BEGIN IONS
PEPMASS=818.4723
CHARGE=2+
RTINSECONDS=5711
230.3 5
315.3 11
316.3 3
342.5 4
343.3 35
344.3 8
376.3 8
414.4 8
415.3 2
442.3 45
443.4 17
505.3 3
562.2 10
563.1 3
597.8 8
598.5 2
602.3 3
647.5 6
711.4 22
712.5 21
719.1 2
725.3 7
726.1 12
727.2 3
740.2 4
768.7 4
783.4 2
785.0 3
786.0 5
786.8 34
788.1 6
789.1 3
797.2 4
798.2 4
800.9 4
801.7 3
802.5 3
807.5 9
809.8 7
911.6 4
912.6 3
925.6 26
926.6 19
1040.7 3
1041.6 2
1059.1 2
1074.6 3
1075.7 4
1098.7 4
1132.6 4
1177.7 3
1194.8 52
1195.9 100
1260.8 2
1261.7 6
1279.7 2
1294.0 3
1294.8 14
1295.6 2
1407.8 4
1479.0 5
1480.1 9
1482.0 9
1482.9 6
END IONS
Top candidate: (+229.16)-LVPGDTVYGEK(+229.16)
Match probability: 99%
Calculated monoisotopic mass: 1634.9285 Da
Mass error: +0.9 ppm
Explained intensity: 46%
Backbone bonds with an ion: 8 of 10
Protein match: rRNA 2'-O-methyltransferase fibrillarin (PAPYR_3237, A0ABQ8UQ75)
Residues: 98-108
Measured neutral mass: 1634.930 Da
Termini: one end was not made by the enzyme
Stretches of unproven order: P3-G4, T6-V7
Peak assignments:
376.3: y1
505.3: y2
562.2: y3
725.3: y4
925.6: y6
1040.7: y7
1194.8: y9
647.5: y10²⁺
343.3: b1
442.3: b2
711.4: b5
911.6: b7
1074.6: b8
1260.8: b10
807.5: y5-NH3
315.3: a1
414.4: a2
443.4: b2 M+1
563.1: y3 M+1
926.6: y6 M+1
1041.6: y7 M+1

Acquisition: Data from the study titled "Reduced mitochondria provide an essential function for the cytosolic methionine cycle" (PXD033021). The sample was prepared from Paratrimastix pyriformis. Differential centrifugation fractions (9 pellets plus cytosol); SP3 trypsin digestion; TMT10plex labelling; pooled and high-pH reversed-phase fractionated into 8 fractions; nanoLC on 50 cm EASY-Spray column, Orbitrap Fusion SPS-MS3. Conditions of this sample: material: cells; tmt channels: differential centrifugation subcellular fractions (LOPIT). Proteins were proteolysed with trypsin. Fragmentation by CID; spectra measured on Orbitrap Fusion. MS2 resolution: low (0.5 m/z tolerance).